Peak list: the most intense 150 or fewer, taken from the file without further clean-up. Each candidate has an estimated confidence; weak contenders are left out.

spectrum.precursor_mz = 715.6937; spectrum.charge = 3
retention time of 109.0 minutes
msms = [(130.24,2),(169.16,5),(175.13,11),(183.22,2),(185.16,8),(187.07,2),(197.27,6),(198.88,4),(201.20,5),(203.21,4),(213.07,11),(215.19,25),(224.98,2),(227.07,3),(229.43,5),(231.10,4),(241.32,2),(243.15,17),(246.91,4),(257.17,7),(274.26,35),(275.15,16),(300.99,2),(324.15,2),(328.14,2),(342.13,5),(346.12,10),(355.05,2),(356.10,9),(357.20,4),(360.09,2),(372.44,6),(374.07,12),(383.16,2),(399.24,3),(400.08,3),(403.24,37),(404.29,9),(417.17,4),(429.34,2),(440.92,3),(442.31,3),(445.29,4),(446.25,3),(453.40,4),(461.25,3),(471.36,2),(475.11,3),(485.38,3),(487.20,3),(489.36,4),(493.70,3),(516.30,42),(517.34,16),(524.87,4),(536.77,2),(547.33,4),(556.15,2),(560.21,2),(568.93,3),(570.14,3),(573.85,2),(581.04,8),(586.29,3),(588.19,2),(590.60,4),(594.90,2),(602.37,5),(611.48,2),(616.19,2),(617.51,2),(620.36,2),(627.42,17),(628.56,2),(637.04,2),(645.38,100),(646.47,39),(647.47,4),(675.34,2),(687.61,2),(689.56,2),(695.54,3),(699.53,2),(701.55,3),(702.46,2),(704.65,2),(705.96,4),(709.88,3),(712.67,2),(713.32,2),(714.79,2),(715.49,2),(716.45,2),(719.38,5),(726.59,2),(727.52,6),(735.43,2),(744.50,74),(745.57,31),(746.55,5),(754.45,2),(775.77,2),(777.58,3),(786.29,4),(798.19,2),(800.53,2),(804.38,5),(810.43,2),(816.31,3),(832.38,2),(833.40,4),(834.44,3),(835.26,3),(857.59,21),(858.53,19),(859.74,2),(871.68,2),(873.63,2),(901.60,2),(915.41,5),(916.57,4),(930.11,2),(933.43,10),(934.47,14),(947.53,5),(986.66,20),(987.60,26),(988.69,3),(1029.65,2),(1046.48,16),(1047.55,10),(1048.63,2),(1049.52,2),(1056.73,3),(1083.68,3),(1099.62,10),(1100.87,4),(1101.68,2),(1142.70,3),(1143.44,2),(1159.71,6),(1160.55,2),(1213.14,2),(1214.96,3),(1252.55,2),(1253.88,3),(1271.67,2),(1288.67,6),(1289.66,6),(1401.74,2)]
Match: VDMVDDEELLELVELEVR (0.99)
Error: +1.6 ppm | Share of listed intensity explained: 57% | Cleavages seen: 15 of 17 | Order taken from the database: V1-D2
Interpreted peaks:
| m/z | ion |
|---|---|
| 175.13 | y(1) |
| 215.19 | b(2) |
| 257.17 | y(2)-NH3 |
| 274.26 | y(2) |
| 346.12 | b(3) |
| 403.24 | y(3) |
| 404.29 | y(3) iso1 |
| 445.29 | b(4) |
| 516.30 | y(4) |
| 517.34 | y(4) iso1 |
| 627.42 | y(5)-H2O |
| 628.56 | y(5)-H2O iso1 |
| 645.38 | y(5) |
| 646.47 | y(5) iso1 |
| 675.34 | b(6) |
| 744.50 | y(6) |
| 745.57 | y(6) iso1 |
| 786.29 | b(7)-H2O |
| 804.38 | b(7) |
| 857.59 | y(7) |
| 915.41 | b(8)-H2O |
| 916.57 | b(8)-H2O iso1 |
| 933.43 | b(8) |
| 986.66 | y(8) |
| 1046.48 | b(9) |
| 1047.55 | b(9) iso1 |
| 1099.62 | y(9) |
| 1159.71 | b(10) |
| 1160.55 | b(10) iso1 |
| 1288.67 | b(11) |
| 1401.74 | b(12) |

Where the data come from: The origin of the sample is Methylorubrum extorquens PA1. Experimental condition: strain: PA1; material: bacterial cells. Enzymatic digestion was performed using trypsin. Instrument = Orbitrap Fusion; fragmentation = HCD. Fragment masses are of low resolution, good to about 0.5 m/z.